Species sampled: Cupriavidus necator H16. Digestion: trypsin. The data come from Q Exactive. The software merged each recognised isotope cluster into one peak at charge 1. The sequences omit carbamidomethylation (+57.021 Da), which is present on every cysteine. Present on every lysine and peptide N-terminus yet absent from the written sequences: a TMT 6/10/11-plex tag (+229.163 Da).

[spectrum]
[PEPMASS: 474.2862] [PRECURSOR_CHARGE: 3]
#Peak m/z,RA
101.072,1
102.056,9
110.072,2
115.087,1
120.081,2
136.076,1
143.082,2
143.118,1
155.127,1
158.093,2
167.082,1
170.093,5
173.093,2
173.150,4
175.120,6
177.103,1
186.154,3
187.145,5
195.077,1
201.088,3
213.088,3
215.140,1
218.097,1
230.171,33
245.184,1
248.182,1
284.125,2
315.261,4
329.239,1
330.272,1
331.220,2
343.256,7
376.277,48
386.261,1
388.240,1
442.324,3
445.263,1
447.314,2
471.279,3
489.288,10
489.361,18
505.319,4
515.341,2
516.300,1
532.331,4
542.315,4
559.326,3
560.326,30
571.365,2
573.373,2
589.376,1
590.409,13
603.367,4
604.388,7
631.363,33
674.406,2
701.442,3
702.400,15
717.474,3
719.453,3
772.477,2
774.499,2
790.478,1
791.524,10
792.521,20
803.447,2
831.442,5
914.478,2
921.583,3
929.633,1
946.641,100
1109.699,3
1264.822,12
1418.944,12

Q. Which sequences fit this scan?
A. TGTAAAETLK (confidence 99%)

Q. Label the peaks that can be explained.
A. 376.277 = y(1); 230.171 = whole tag; 631.363 = b(5); 560.326 = b(4); 489.361 = y(2); 702.400 = b(6); 590.409 = y(3); 489.288 = b(3); 102.056 = E immonium; 831.442 = b(7); 532.331 = a(4); 603.367 = a(5); 542.315 = b(4)-H2O; 471.279 = b(3)-H2O; 719.453 = y(4); 701.442 = y(4)-H2O; 674.406 = a(6); 914.478 = b(8)-H2O; 772.477 = y(5)-H2O; 803.447 = a(7); 331.220 = b(1); 388.240 = b(2); 245.184 = y(2)²⁺

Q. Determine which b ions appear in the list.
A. b1, b2, b3, b4, b5, b6 and b7.